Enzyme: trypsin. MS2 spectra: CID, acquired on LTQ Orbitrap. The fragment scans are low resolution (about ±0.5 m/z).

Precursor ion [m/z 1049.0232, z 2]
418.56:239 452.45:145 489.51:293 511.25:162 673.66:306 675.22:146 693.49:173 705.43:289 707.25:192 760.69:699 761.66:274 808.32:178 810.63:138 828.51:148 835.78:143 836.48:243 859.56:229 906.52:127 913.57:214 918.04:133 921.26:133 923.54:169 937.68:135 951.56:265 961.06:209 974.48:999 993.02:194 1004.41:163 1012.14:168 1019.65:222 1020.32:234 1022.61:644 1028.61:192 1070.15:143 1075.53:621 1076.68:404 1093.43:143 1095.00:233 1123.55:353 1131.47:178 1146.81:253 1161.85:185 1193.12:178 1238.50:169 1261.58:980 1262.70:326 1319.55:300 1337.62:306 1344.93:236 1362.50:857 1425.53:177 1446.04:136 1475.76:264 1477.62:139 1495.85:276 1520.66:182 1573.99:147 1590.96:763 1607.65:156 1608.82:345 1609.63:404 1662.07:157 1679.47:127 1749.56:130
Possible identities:
#1 IMMMDLTDATDVSAIASLAK (99%)
Mods: none
Formula: C88H153N21O31S3
Calculated monoisotopic mass: 2096.0204 Da
Error: +5.5 ppm
Explained intensity: 65%
Cleavages seen: 13 of 19
From protein: Esterase-like activity of phytase family protein (HB770_12890, A0A7G6RJP4)
Protein positions: 290-309
Taxon: Rhizobium leguminosarum
Residues the ladder does not order: I1-M4, S17-K20
Identified fragments: 418.56 y_4+; 489.51 y_5+; 673.66 y_7+; 760.69 y_8+; 761.66 y_8+ iso1; 836.48 b_7+; 859.56 y_9+; 923.54 a_8+; 951.56 b_8+; 974.48 y_10+; 1004.41 b_9-H2O+; 1022.61 b_9+; 1075.53 y_11+; 1076.68 y_11+ iso1; 1123.55 b_10+; 1146.81 y_12+; 1238.50 b_11+; 1261.58 y_13+; 1262.70 y_13+ iso1; 1319.55 b_12-H2O+; 1337.62 b_12+; 1362.50 y_14+; 1475.76 y_15+; 1477.62 b_14-H2O+; 1495.85 b_14+; 1573.99 y_16-NH3+; 1590.96 y_16+; 1608.82 b_15+; 1609.63 b_15+ iso1